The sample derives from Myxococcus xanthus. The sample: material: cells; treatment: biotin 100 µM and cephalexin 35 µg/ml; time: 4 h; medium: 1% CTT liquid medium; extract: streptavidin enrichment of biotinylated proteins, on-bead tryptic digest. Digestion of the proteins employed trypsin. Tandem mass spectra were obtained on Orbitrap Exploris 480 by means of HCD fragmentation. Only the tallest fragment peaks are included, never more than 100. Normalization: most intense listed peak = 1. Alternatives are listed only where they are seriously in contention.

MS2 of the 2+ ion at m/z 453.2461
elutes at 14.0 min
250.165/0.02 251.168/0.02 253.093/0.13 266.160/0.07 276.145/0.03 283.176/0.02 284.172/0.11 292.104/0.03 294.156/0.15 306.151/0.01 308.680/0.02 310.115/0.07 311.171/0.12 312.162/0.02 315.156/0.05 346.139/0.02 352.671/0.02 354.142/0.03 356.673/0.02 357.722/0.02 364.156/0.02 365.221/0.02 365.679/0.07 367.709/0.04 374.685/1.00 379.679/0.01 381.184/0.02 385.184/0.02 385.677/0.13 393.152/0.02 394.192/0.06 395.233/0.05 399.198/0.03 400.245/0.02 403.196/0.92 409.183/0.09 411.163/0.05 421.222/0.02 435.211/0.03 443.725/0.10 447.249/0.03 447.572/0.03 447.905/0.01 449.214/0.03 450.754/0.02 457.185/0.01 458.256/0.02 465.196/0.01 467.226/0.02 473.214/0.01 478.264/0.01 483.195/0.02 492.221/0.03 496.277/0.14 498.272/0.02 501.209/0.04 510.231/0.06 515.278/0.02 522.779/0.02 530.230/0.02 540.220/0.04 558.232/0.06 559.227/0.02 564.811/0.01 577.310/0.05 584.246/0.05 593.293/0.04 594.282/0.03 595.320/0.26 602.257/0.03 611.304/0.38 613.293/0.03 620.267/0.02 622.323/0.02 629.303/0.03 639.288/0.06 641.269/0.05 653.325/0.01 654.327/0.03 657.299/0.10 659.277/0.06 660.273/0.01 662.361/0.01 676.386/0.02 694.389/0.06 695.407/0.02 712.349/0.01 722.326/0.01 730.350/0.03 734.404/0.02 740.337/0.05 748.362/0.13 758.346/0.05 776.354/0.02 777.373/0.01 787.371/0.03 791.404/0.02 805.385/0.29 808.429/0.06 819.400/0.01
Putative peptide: PNVPVDHK
Probability correct: 0.90
Runners-up: none
Elemental formula: C40H64N12O12 | Theoretical neutral mass: 904.4767 Da | Mass error: +1.1 ppm | Cleavages seen: 6 of 7 | Observed mass: 904.478 Da | Order taken from the database: H7-K8
Annotated peaks:
* 284.17 = y2
* 399.20 = y3
* 498.27 = y4
* 595.32 = y5
* 694.39 = y6
* 808.43 = y7
* 311.17 = b3
* 622.32 = b6
* 266.16 = y2-H2O
* 381.18 = y3-H2O
* 577.31 = y5-H2O
* 676.39 = y6-H2O
* 791.40 = y7-NH3
* 283.18 = a3